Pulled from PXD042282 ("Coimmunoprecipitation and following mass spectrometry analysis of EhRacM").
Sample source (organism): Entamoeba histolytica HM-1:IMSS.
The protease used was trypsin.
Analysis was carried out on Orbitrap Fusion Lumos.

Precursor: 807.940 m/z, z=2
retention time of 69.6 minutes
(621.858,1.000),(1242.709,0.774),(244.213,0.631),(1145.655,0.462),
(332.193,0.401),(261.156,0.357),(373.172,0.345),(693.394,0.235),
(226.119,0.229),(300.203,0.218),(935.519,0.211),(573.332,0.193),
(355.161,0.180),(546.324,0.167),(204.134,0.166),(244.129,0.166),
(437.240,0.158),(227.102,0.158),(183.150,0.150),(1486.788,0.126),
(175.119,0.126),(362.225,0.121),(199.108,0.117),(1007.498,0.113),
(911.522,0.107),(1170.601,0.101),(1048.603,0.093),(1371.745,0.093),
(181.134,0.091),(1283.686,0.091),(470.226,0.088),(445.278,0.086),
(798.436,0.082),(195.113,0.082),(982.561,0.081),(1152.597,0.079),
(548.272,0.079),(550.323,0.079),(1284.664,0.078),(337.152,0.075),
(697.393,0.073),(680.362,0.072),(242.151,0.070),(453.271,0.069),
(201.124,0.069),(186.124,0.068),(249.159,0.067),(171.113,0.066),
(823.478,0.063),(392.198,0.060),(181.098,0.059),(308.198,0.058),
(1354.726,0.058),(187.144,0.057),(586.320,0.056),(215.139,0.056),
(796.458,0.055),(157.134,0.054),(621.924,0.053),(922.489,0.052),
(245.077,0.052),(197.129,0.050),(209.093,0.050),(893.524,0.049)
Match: KDEPPIEIFTIAGGK [confident]
Mods: none
Calculated monoisotopic mass: 1613.8665 Da
Matched intensity: 71%
Backbone bonds with an ion: 12 of 14
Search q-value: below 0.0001
Protein match: UDP-glucose:glycoprotein glucosyltransferase, putative (EHI_015280, C4M0W6)
Position in protein: 996-1010
Taxon: Entamoeba histolytica
Residues whose order the peaks leave open: E7-I8, G14-K15
What each peak is: 204.13: y2; 261.16: y3; 332.19: y4; 445.28: y5; 546.32: y6; 693.39: y7; 935.52: y9; 1048.60: y10; 1145.66: y11; 573.33: y11++; 1242.71: y12; 621.86: y12++; 1371.75: y13; 1486.79: y14; 244.13: b2; 373.17: b3; 470.23: b4; 680.36: b6; 922.49: b8; 1170.60: b10; 1283.69: b11; 1354.73: b12; 186.12: y2-H2O; 226.12: b2-H2O; 227.10: b2-NH3; 355.16: b3-H2O; 1152.60: b10-H2O; 187.14: int(TI-CO); 195.11: int(PP); 197.13: int(TI-H2O); 215.14: int(TI); 242.15: int(IAG); 245.08: int(DE); 308.20: int(PPI); 437.24: int(EPPI); 453.27: int(PIEI); 550.32: int(PPIEI); 697.39: int(PPIEIF)